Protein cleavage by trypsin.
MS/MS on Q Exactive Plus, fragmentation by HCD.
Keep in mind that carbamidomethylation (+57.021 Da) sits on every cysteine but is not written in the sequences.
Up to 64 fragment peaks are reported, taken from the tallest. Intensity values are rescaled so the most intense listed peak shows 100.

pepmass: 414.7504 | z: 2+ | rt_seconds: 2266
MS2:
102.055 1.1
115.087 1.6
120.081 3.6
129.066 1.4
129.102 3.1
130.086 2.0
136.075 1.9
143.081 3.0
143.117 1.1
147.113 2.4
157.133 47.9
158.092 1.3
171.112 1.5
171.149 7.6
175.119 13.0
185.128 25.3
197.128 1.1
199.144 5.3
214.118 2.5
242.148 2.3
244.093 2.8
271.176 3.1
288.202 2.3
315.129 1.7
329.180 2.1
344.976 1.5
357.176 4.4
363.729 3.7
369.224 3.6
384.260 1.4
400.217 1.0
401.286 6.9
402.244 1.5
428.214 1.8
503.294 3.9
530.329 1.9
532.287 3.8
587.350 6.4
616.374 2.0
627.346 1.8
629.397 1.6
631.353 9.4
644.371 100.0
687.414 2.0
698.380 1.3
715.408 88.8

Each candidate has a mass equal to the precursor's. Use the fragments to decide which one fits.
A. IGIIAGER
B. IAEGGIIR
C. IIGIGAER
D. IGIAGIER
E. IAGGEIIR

It is E, IAGGEIIR.

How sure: 0.99
Ion assignments:
immonium E 102.06
internal AG 129.07
a(2) 157.13
y(1)-17 158.09
y(1) 175.12
b(2) 185.13
b(3) 242.15
internal GGE 244.09
y(2)-17 271.18
y(2) 288.20
internal AGGE 315.13
internal GGEI 357.18
y(3)-17 384.26
a(5) 400.22
y(3) 401.29
b(5) 428.21
y(4) 530.33
y(5) 587.35
y(6)-17 627.35
y(6) 644.37
y(7)-17 698.38
y(7) 715.41